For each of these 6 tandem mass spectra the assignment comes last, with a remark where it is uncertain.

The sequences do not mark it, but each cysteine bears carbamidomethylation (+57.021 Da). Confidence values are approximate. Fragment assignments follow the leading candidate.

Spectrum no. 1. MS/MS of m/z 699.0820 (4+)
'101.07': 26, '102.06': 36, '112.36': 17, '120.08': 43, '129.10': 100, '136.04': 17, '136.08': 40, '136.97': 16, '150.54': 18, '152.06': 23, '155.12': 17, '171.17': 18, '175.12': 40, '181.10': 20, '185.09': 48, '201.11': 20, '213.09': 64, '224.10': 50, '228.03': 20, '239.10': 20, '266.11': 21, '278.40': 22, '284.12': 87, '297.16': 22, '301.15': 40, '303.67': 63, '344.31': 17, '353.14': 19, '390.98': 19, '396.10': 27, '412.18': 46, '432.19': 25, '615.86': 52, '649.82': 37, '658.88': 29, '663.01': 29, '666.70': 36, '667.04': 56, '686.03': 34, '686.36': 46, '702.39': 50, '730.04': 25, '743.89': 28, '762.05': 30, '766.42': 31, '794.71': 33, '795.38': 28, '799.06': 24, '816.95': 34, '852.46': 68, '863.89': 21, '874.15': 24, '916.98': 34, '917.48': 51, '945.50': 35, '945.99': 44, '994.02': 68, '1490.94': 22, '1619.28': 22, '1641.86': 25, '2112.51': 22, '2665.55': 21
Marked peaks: no assignments
Interpretation: unidentified

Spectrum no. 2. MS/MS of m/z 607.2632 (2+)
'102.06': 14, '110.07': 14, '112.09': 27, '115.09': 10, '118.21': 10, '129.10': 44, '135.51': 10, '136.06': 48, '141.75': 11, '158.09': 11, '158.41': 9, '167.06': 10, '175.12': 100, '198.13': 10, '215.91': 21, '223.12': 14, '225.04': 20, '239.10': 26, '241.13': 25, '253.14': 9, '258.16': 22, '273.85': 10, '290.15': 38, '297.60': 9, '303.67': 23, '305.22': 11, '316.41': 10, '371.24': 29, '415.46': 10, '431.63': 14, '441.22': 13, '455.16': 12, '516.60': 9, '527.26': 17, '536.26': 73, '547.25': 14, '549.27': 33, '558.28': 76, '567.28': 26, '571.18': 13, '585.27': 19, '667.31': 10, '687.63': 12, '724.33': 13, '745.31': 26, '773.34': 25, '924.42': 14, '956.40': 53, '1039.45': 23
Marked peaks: no assignments
Interpretation: unidentified

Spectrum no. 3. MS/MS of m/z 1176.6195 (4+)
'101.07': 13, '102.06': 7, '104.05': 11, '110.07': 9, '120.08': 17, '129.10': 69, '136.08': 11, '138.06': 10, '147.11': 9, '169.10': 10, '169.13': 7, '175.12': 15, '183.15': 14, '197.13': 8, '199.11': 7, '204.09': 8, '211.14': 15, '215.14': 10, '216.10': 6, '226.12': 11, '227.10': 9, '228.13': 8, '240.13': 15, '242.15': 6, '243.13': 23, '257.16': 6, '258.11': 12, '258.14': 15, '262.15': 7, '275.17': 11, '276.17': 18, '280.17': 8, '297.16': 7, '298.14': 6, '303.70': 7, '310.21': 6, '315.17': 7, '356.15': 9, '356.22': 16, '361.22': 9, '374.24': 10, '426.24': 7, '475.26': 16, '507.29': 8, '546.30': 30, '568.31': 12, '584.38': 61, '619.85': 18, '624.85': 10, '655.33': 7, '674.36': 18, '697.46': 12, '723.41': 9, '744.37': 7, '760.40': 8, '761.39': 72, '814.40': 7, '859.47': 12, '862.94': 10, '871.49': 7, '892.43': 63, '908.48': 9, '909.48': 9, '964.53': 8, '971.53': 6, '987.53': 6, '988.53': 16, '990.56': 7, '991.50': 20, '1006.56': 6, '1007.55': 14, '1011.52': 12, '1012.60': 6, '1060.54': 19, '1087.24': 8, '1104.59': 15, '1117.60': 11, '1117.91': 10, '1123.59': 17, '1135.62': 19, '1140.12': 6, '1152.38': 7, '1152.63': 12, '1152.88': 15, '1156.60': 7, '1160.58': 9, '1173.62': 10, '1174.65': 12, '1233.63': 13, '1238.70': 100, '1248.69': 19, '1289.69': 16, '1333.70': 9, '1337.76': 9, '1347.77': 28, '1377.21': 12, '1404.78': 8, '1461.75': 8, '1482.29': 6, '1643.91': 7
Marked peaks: no assignments
Interpretation: no reliable match

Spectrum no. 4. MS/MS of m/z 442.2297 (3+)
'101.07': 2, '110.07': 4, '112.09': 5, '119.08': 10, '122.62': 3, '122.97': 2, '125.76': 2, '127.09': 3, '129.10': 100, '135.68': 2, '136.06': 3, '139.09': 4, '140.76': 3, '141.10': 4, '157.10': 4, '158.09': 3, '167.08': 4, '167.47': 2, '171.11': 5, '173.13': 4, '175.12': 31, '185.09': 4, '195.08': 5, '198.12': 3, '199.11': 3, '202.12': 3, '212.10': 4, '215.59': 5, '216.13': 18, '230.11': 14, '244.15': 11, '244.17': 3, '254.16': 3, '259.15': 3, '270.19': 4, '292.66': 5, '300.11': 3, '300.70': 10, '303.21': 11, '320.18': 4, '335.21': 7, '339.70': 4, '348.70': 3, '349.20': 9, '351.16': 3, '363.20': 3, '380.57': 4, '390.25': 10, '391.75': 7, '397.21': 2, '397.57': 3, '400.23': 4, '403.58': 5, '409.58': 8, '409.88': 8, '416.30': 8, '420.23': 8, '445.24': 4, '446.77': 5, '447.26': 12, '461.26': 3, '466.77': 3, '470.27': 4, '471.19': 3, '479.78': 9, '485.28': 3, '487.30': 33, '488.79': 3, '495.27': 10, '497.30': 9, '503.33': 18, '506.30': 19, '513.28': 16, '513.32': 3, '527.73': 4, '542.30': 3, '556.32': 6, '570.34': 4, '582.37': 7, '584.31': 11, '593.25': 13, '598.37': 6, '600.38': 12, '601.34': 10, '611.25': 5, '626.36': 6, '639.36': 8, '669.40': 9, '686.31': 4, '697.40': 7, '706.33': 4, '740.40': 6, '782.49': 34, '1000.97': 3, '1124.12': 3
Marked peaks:
| m/z | ion |
|---|---|
| 175.12 | y1 |
| 303.21 | y2 |
| 390.25 | y3 |
| 487.30 | y4 |
| 244.15 | y4^2+ |
| 601.34 | y5 |
| 270.19 | b2 |
| 611.25 | b5 |
| 158.09 | y1-17 |
| 470.27 | y4-17 |
| 584.31 | y5-17 |
| 292.66 | y5-17^2+ |
| 697.40 | y6-17 |
| 349.20 | y6-17^2+ |
| 127.09 | b2-17^2+ |
| 513.28 | b5-98 |
| 593.25 | b5-18 |
| 626.36 | b6-98 |
| 706.33 | b6-18 |
| 740.40 | b7-98 |
| 112.09 | imm(R-17) |
Interpretation: RLS[Phospho]SSLNPSKR (prob. 70%); alternatively RLSS[Phospho]SLNPSKR (prob. 20%); alternatively RLSSS[Phospho]LNPSKR (prob. 10%)
The peaks do not settle the modification site.

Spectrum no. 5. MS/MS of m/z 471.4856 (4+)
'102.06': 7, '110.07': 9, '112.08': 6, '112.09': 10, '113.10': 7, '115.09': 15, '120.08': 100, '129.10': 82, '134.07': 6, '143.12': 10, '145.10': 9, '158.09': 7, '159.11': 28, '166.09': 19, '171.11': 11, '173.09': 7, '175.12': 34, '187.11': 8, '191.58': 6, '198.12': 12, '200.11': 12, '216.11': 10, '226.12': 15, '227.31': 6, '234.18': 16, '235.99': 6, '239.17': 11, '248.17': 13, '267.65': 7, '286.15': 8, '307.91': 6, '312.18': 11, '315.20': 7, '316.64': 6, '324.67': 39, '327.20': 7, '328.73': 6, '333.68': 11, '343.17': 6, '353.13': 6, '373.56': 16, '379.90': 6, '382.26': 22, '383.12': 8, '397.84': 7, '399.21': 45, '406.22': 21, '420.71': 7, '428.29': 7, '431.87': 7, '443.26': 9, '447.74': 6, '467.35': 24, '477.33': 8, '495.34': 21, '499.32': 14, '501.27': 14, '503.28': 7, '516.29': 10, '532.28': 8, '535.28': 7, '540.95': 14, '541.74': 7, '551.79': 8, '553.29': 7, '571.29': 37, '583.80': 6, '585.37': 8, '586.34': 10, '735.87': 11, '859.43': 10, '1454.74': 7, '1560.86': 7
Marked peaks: no assignments
Interpretation: unidentified

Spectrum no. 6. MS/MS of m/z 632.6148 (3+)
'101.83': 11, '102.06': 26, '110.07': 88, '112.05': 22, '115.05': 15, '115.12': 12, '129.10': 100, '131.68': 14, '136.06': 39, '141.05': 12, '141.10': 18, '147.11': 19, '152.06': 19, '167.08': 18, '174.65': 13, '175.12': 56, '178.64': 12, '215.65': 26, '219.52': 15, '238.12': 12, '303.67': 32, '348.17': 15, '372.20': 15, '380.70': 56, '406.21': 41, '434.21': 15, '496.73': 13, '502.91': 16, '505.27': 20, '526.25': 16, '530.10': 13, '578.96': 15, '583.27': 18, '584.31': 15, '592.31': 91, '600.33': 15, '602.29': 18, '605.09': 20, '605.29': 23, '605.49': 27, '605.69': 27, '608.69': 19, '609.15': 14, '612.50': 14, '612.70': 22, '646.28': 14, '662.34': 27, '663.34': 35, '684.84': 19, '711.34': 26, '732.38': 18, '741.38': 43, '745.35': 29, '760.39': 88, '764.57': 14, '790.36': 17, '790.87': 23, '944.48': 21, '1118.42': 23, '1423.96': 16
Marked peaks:
| m/z | ion |
|---|---|
| 175.12 | y1 |
| 406.21 | y4 |
| 505.27 | y5 |
| 592.31 | y6 |
| 663.34 | y7 |
| 760.39 | y8 |
| 380.70 | y8^2+ |
| 944.48 | y10 |
| 711.34 | y14^2+ |
| 790.36 | y16^2+ |
| 115.05 | b2 |
| 662.34 | y14-98^2+ |
| 741.38 | y16-98^2+ |
| 1118.42 | b12-18 |
| 790.87 | y16^2+ isotope |
Interpretation: GGSDGTPRGS[Phospho]PSPASVSSGR (prob. 95%)

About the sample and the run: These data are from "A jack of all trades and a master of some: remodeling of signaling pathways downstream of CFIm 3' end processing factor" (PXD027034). Material from Homo sapiens was analysed. Mass spectrometer used: Q Exactive HF.